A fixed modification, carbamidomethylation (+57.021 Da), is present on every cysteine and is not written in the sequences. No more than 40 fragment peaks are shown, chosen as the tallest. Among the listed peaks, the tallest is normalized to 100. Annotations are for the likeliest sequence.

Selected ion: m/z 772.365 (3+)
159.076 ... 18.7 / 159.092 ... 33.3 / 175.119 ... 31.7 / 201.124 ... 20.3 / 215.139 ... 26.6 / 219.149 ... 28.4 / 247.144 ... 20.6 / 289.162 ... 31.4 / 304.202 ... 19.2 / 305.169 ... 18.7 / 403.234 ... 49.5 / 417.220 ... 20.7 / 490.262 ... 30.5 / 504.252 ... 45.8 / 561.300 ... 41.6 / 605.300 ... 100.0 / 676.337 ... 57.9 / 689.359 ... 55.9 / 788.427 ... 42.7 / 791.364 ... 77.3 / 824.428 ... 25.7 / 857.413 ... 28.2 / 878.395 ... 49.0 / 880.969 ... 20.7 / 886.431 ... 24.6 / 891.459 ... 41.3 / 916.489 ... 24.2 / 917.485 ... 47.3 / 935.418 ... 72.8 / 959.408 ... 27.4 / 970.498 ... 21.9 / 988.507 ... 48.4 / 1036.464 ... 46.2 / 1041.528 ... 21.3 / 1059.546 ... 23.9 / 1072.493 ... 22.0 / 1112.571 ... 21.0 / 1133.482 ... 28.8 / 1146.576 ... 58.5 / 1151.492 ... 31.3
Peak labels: {"y6": 605.30, "y8": 791.36, "y10": 935.42, "b11-H2O": 1146.58, "y7": 676.34, "b4": 403.23, "y9": 878.40, "y11": 1036.46, "y5": 504.25, "y1": 175.12, "y3": 289.16, "y12": 1151.49, "y12-H2O": 1133.48, "internal-VF-CO": 219.15, "y4": 417.22, "internal-VF": 247.14, "internal-TG": 159.08}
Top candidate: GVFVLESGFDLDTGSN(+0.98)ATSQGGR (prob. 99%)
Modifications: deamidation on N16 | Molecular formula: C98H151N27O38 | Intensity explained: 53% | Cleavages seen: 12 of 22 | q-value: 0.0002 | Protein: Porin (H16_A3402, Q0K6A1) | Residues: 95-117 | Protein's organism: Cupriavidus necator | Order not shown by the fragments: G1-V4, L5-L11

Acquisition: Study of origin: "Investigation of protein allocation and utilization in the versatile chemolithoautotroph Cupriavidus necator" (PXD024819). The sample under study is from Cupriavidus necator H16. Sample details: strain: H16 (DSM 428); genome: GCA_000009285.2; material: whole cells; setting: chemostat steady state; medium: minimal medium, ammonium limitation (fructose carbon source); dilution rate: 0.25 per hour. Digestion enzyme: trypsin. Instrument: Q Exactive HF, HCD.